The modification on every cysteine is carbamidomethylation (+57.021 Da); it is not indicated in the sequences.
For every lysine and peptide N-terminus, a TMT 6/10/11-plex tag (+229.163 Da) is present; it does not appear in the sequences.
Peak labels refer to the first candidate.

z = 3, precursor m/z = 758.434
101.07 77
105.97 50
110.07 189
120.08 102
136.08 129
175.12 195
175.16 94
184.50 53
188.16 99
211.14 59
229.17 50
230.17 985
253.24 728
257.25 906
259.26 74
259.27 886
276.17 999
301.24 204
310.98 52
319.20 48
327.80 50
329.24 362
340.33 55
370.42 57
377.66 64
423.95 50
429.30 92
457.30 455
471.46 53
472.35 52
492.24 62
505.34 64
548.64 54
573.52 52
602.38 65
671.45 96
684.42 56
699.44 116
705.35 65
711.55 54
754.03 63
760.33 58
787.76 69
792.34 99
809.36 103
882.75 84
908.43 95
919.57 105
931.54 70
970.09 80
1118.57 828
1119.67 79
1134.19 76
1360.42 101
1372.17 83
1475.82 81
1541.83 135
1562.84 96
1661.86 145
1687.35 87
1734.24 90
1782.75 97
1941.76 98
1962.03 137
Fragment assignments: y(1) +R = 175.12; y(2) +T = 276.17; y(4) +TD = 492.24; y(7) +TSE = 809.36; y(8) +V = 908.43; y(10) +PL = 1118.57; y(11) +K = 1475.82; b(1) +V = 329.24; b(2) +Q = 457.30; y(7)-NH3 = 792.34; a(1) = 301.24; a(2) = 429.30; int(PFK) = 602.38; int(PPFK) = 699.44; Imm-Q = 101.07; Imm-F = 120.08; whole tag = 230.17
Plausible peptides:
1. VQPPFKPLVTSETDTR | 99%
Molecular formula: C97[13C]8H171N23[15N]2O30
Backbone bonds with an ion: 9 of 15
Source protein: ATP-binding cassette, subfamily A (ABC1), member 1 (MGAL_10B083528, A0A8B6F162)
Taxon: Mytilus galloprovincialis
Measured neutral mass: 2272.280 Da
Order taken from the database: P3-F5, P7-L8, T10-E12, T13-D14

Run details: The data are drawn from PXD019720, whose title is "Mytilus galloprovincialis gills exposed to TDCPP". In terms of species, the sample is from Mytilus galloprovincialis. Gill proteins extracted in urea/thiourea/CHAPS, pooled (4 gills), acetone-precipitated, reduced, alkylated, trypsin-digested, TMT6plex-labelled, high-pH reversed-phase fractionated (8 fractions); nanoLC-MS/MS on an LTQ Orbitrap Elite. Digested with trypsin. Recorded on LTQ Orbitrap Elite.